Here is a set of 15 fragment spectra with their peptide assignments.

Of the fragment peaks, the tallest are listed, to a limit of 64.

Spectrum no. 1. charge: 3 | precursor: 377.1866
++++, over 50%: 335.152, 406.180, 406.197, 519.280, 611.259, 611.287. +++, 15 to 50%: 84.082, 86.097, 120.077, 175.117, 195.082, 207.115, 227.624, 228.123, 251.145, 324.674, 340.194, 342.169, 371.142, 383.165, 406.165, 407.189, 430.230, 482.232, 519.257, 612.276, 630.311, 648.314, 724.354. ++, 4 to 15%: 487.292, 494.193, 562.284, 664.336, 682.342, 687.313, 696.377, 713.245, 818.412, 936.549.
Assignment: SSHAVELAC(cam)R 99%
Formula: C45H76N16O16S
Matched intensity: 50%
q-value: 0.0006
Neutral mass: 1128.538 Da
Explained peaks: [(175.117, "y1"), (335.152, "y2"), (406.180, "y3"), (519.280, "y4"), (648.314, "y5"), (818.412, "y7"), (383.165, "b4"), (482.232, "b5"), (611.287, "b6"), (724.354, "b7"), (195.082, "y3-NH3^2+"), (630.311, "y5-H2O"), (86.097, "Imm-L/I")]

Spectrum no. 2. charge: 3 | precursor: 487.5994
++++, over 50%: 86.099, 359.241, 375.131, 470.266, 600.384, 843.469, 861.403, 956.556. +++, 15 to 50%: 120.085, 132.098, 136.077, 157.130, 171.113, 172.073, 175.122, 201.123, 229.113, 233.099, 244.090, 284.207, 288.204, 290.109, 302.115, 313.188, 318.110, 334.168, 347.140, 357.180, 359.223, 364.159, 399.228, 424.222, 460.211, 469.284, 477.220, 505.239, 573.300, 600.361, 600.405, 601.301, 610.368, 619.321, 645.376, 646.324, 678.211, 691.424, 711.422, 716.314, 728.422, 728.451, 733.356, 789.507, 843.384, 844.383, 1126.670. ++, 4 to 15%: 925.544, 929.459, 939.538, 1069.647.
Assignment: GNYGLLDQIQALR 99%
Formula: C64H105N19O20
Matched intensity: 63%
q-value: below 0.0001
Neutral mass: 1459.776 Da
Explained peaks: [(175.122, "y1"), (288.204, "y2"), (359.241, "y3"), (600.384, "y5"), (728.451, "y6"), (843.469, "y7"), (956.556, "y8"), (1069.647, "y9"), (1126.670, "y10"), (645.376, "y11^2+"), (172.073, "b2"), (505.239, "b5"), (733.356, "b7"), (861.403, "b8"), (470.266, "y4-NH3"), (711.422, "y6-NH3"), (939.538, "y8-NH3"), (318.110, "b3-NH3"), (375.131, "b4-NH3"), (601.301, "b6-NH3"), (716.314, "b7-NH3"), (843.384, "b8-H2O"), (844.383, "b8-NH3"), (171.113, "int. GL"), (313.188, "int. IQA"), (357.180, "int. LDQ"), (399.228, "int. GLLD"), (86.099, "Imm-L/I"), (136.077, "Imm-Y")]

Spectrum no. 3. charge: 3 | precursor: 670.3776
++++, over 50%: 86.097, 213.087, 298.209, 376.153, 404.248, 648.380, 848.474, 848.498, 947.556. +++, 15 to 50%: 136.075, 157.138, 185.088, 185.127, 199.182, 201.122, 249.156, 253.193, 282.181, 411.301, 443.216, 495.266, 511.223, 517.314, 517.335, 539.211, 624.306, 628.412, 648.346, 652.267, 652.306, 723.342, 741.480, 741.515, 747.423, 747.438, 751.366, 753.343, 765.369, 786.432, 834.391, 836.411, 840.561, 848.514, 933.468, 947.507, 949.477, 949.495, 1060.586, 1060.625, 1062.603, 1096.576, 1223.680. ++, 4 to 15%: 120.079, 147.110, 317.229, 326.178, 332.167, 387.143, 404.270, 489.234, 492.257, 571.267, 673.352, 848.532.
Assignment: ALLLPDYYLVTVMLSGIK 99%
Formula: C96H157N19O25S
Matched intensity: 44%
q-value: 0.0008
Neutral mass: 2008.111 Da
Explained peaks: [(147.110, "y1"), (404.248, "y4"), (517.335, "y5"), (648.380, "y6"), (747.438, "y7"), (848.498, "y8"), (947.556, "y9"), (1060.625, "y10"), (1223.680, "y11"), (185.127, "b2"), (298.209, "b3"), (411.301, "b4"), (786.432, "b7"), (949.495, "b8"), (1062.603, "b9"), (489.234, "int. LPDY"), (539.211, "int. PDYY"), (751.366, "int. PDYYLV"), (86.097, "Imm-L/I"), (136.075, "Imm-Y")]

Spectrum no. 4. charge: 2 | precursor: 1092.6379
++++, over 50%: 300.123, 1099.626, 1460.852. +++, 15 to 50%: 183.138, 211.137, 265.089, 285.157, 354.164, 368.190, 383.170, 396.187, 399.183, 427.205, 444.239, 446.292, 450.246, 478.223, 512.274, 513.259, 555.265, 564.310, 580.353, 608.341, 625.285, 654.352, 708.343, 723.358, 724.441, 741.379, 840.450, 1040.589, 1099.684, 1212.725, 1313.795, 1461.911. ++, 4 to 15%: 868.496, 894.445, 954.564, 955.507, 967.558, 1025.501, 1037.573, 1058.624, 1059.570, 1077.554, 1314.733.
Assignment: LNGQVLVFTLPLTDQVSVIK 90%
Formula: C101H170N24O29
Matched intensity: 35%
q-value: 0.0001
Neutral mass: 2183.261 Da
Explained peaks: [(446.292, "y4"), (1099.626, "y10"), (1212.725, "y11"), (1460.852, "y13"), (285.157, "b3"), (512.274, "b5"), (724.441, "b7"), (396.187, "b4-NH3"), (608.341, "b6-NH3"), (955.507, "b9-NH3"), (654.352, "int. PLTDQV")]

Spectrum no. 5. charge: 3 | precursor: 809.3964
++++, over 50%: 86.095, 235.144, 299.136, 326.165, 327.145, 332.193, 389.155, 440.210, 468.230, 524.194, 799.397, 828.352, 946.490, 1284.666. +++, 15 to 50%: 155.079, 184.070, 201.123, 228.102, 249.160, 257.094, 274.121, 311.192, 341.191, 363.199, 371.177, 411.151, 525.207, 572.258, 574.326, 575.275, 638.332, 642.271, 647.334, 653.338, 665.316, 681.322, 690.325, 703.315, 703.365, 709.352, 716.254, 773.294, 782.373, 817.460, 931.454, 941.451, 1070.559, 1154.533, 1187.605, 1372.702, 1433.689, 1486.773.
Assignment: LC(cam)DLYYINSPELELEELNAK 90%
Formula: C108H168N24O37S
Matched intensity: 32%
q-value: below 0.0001
Neutral mass: 2425.167 Da
Explained peaks: [(332.193, "y3"), (574.326, "y5"), (703.365, "y6"), (1187.605, "y10"), (1284.666, "y11"), (274.121, "b2"), (389.155, "b3"), (828.352, "b6"), (941.451, "b7"), (201.123, "y2-NH3"), (299.136, "int. NSP"), (86.095, "Imm-L/I")]

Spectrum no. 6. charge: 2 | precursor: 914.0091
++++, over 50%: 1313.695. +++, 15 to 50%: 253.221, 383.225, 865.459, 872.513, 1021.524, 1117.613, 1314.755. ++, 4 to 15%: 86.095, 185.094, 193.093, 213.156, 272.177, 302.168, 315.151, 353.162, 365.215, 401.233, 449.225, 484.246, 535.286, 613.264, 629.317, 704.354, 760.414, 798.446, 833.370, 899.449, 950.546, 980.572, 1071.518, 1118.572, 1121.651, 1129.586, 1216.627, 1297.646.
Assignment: LVTSLPSWALLTNHFK 90%
Formula: C87H135N21O22
Matched intensity: 17%
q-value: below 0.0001
Neutral mass: 1826.004 Da
Explained peaks: [(1216.627, "y10"), (213.156, "b2"), (401.233, "b4"), (383.225, "b4-H2O"), (302.168, "int. TSL"), (484.246, "int. LPSW"), (86.095, "Imm-L/I")]

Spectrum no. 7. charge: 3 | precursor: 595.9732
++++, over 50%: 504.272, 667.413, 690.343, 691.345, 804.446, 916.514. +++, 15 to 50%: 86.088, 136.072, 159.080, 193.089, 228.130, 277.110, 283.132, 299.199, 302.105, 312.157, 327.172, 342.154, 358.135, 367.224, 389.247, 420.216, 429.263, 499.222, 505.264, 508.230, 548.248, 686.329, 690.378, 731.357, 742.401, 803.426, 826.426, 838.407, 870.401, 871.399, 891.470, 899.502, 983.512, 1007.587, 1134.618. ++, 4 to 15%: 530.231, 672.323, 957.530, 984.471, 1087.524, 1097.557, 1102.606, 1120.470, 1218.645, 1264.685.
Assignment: VGAVAGNDWLIWDITR 90%
Formula: C82H124N22O23
Matched intensity: 23%
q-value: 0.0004
Neutral mass: 1784.898 Da
Explained peaks: [(389.247, "y3"), (504.272, "y4"), (690.343, "y5"), (803.426, "y6"), (916.514, "y7"), (228.130, "b3"), (870.401, "b9"), (686.329, "y11-NH3^2+")]

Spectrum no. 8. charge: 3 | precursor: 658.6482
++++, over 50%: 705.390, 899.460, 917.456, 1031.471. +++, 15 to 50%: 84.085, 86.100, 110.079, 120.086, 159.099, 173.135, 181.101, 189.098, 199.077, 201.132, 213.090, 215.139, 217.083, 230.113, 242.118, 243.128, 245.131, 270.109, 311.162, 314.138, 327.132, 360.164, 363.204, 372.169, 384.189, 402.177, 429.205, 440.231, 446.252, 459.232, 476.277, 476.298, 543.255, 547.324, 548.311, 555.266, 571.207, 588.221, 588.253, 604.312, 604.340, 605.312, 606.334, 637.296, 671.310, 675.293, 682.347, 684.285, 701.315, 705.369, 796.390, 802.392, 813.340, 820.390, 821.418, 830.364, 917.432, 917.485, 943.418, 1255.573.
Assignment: DTANWLEINPDTGAISTR 99%
Formula: C84H132N24O31
Matched intensity: 34%
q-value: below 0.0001
Neutral mass: 1972.923 Da
Explained peaks: [(363.204, "y3"), (476.277, "y4"), (547.324, "y5"), (604.340, "y6"), (705.390, "y7"), (917.456, "y9"), (459.232, "y9^2+"), (217.083, "b2"), (701.315, "b6"), (830.364, "b7"), (802.392, "y8-H2O"), (899.460, "y9-H2O"), (270.109, "b3-H2O"), (571.207, "b5-NH3"), (813.340, "b7-NH3"), (230.113, "int. TGA"), (543.255, "int. NWLE")]

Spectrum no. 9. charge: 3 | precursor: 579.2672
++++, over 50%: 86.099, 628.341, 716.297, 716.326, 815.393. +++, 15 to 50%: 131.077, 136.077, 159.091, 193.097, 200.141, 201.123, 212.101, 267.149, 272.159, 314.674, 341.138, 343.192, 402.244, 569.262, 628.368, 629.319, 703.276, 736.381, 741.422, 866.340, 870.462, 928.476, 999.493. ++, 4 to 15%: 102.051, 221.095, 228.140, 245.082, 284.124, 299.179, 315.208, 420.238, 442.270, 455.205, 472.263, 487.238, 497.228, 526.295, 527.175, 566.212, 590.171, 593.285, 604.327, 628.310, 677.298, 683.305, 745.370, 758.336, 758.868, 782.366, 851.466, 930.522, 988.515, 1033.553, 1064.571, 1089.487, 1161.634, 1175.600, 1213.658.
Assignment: NAEDC(cam)LYELPENIR 90%
Formula: C73H114N20O27S
Matched intensity: 25%
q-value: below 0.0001
Neutral mass: 1734.780 Da
Explained peaks: [(402.244, "y3"), (628.341, "y5"), (314.674, "y5^2+"), (741.422, "y6"), (870.462, "y7"), (703.276, "b6"), (866.340, "b7"), (86.099, "Imm-L/I"), (136.077, "Imm-Y")]

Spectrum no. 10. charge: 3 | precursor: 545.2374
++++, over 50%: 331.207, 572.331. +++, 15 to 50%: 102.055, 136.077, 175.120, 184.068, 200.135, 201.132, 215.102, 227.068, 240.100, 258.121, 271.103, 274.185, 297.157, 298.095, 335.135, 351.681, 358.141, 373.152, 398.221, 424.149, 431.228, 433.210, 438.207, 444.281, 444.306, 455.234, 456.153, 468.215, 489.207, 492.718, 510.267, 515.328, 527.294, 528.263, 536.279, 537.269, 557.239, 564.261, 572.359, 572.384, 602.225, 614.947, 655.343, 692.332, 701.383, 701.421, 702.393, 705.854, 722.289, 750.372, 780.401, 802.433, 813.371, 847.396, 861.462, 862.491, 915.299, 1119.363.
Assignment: EDAGDNDDTEGAIGVR 90%
Formula: C63H100N20O31
Matched intensity: 27%
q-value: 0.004
Neutral mass: 1632.690 Da
Explained peaks: [(175.120, "y1"), (274.185, "y2"), (331.207, "y3"), (444.281, "y4"), (515.328, "y5"), (572.359, "y6"), (701.383, "y7"), (802.433, "y8"), (1119.363, "b11"), (227.068, "b2-H2O"), (915.299, "b9-H2O"), (102.055, "a1")]

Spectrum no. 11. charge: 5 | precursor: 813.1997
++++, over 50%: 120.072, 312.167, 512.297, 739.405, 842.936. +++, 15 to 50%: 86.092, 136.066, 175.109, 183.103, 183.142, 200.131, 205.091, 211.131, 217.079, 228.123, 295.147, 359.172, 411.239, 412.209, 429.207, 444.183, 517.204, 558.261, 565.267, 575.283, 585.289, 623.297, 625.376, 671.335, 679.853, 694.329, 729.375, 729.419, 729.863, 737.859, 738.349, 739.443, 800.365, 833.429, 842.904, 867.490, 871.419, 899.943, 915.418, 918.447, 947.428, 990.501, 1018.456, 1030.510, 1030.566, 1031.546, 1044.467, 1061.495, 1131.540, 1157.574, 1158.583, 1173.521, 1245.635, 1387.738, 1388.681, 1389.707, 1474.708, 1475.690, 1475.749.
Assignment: QVFAENKDEIALVLFGTDGTDNPLSGGDQYQNITVHR 90%
Formula: C177H273N49O61
Matched intensity: 39%
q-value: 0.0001
Neutral mass: 4060.962 Da
Explained peaks: [(411.239, "y3"), (512.297, "y4"), (625.376, "y5"), (867.490, "y7"), (1158.583, "y9"), (694.329, "y12^2+"), (1474.708, "y13"), (737.859, "y13^2+"), (842.936, "y15^2+"), (899.943, "y16^2+"), (575.283, "b5"), (1061.495, "b9"), (1245.635, "b11"), (623.297, "b11^2+"), (679.853, "b12^2+"), (729.375, "b13^2+"), (295.147, "y2-NH3"), (429.207, "b4-NH3"), (558.261, "b5-NH3"), (915.418, "b8-NH3"), (1044.467, "b9-NH3"), (671.335, "b12-NH3^2+")]

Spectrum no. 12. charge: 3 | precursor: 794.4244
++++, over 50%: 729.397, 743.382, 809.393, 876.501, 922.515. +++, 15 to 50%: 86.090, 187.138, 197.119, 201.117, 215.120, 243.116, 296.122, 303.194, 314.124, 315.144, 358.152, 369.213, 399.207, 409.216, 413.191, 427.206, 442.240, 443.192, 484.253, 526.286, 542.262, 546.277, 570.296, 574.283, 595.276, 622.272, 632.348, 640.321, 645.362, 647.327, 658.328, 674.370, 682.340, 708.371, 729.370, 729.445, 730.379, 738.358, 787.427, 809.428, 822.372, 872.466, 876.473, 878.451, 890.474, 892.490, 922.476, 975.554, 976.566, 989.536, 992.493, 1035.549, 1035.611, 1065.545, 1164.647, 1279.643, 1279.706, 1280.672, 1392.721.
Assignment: M(ox)FKSLDLSLIVEFILMFYR 90%
Formula: C114H177N23O28S2
Matched intensity: 8%
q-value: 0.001
Neutral mass: 2380.251 Da
Explained peaks: [(729.370, "y5"), (989.536, "y7"), (738.358, "b6"), (526.286, "b9^2+"), (1164.647, "b10"), (632.348, "b11^2+"), (1392.721, "b12")]

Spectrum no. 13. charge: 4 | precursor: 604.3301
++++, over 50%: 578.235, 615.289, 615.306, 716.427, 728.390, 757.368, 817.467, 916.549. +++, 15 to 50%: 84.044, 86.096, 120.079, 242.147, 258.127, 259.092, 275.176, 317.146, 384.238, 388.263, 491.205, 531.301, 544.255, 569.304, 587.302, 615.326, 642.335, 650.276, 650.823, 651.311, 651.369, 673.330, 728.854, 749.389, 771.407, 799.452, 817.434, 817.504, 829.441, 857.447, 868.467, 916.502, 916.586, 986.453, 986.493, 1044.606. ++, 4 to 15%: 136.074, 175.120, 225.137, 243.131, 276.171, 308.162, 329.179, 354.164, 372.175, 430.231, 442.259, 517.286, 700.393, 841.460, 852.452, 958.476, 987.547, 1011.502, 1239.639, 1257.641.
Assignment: RC(cam)LNALEELGTLQVTSQILQK 99%
Formula: C103H180N30O34S
Matched intensity: 37%
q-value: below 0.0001
Neutral mass: 2413.291 Da
Explained peaks: [(275.176, "y2"), (716.427, "y6"), (817.467, "y7"), (916.549, "y8"), (1044.606, "y9"), (430.231, "b3"), (615.306, "b5"), (728.390, "b6"), (857.447, "b7"), (986.453, "b8"), (1257.641, "b11"), (799.452, "y7-H2O"), (1239.639, "b11-H2O"), (700.393, "a6"), (829.441, "a7"), (958.476, "a8"), (317.146, "int. TSQ"), (372.175, "int. LEE"), (84.044, "Imm-E-H2O"), (86.096, "Imm-L/I")]

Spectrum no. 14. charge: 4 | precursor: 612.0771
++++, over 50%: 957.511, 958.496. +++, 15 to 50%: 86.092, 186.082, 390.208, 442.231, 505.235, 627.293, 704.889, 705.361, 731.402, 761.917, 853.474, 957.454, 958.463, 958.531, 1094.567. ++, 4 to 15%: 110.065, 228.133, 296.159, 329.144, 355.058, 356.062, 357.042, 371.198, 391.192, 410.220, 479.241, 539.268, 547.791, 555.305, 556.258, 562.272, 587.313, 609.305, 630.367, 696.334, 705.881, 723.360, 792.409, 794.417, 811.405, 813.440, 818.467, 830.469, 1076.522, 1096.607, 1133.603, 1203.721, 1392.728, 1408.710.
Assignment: GQIQEAIALINSLHPELLDTNR 90%
Formula: C106H177N31O35
Matched intensity: 37%
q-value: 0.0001
Neutral mass: 2444.279 Da
Explained peaks: [(390.208, "y3"), (505.235, "y4"), (731.402, "y6"), (957.511, "y8"), (1094.567, "y9"), (547.791, "y9^2+"), (1408.710, "y12"), (853.474, "y15^2+"), (539.268, "y9-NH3^2+"), (609.305, "b6-H2O"), (723.360, "b7-NH3"), (794.417, "b8-NH3"), (329.144, "int. QEA"), (442.231, "int. IQEA")]

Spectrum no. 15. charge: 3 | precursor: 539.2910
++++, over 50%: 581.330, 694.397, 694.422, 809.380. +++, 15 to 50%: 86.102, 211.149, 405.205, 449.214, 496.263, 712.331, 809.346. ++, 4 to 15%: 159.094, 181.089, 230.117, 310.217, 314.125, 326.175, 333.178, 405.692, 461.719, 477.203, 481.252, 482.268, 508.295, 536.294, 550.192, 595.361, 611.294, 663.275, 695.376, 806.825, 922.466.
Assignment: VGVDPLIIPTDYWK 90%
Formula: C78H118N16O21
Matched intensity: 45%
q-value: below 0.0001
Neutral mass: 1614.851 Da
Explained peaks: [(496.263, "y3"), (611.294, "y4"), (712.331, "y5"), (809.380, "y6"), (922.466, "y7"), (581.330, "b6"), (694.422, "b7"), (663.275, "int. PTDYW"), (159.094, "Imm-W")]

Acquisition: The sample derives from Homo sapiens. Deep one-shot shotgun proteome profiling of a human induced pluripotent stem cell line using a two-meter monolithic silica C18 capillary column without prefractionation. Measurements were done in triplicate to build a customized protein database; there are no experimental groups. Protein digestion was performed with trypsin. Acquisition was done on TripleTOF 5600.